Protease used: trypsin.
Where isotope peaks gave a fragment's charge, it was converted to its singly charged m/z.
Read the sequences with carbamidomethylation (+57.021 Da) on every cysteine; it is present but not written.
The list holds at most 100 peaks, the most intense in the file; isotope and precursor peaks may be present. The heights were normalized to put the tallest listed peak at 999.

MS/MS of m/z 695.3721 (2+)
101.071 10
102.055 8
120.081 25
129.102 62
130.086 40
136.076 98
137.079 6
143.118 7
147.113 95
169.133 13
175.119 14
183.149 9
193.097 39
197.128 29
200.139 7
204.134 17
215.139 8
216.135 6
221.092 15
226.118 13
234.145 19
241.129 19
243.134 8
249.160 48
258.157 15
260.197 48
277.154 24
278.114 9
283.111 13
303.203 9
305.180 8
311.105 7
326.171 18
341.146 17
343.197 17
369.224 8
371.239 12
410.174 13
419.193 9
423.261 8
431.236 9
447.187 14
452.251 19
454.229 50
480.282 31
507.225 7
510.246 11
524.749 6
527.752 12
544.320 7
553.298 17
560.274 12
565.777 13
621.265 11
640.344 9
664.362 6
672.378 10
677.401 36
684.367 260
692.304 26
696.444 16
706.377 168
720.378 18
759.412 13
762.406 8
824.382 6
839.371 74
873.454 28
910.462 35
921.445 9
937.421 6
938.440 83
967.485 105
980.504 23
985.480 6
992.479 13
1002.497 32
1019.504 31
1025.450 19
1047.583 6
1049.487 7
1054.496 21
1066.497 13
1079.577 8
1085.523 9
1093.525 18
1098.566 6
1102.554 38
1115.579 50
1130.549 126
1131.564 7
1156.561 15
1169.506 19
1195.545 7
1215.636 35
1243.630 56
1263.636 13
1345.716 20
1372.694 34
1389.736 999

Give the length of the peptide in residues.
Its length is 12 residues.

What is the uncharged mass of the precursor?
Evaluating 2 × (m/z − 1.00728) gives 1388.730 Da.

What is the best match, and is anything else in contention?
TRIPTDPEGYIK (confidence 99%)

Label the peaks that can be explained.
102.055 (imm. E) | 129.102 (y1-H2O) | 130.086 (y1-NH3) | 136.076 (imm. Y) | 137.079 (imm. Y isotope) | 147.113 (y1) | 241.129 (b2-NH3) | 258.157 (b2) | 260.197 (y2) | 371.239 (b3) | 423.261 (y3) | 447.187 (PEGY internal) | 480.282 (y4) | 560.274 (PEGYI internal) | 565.777 (b10(2+)) | 684.367 (b6) | 706.377 (y6) | 910.462 (b8) | 967.485 (b9) | 1019.504 (y9) | 1102.554 (a10) | 1130.549 (b10) | 1215.636 (a11) | 1243.630 (b11) | 1389.736 (prec)

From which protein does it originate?
Nucleolin 1 isoform X1 (LOC104227888, A0A1U7WV45, Nicotiana sylvestris), residues 497 to 508; number of other genes with the same peptide: 3.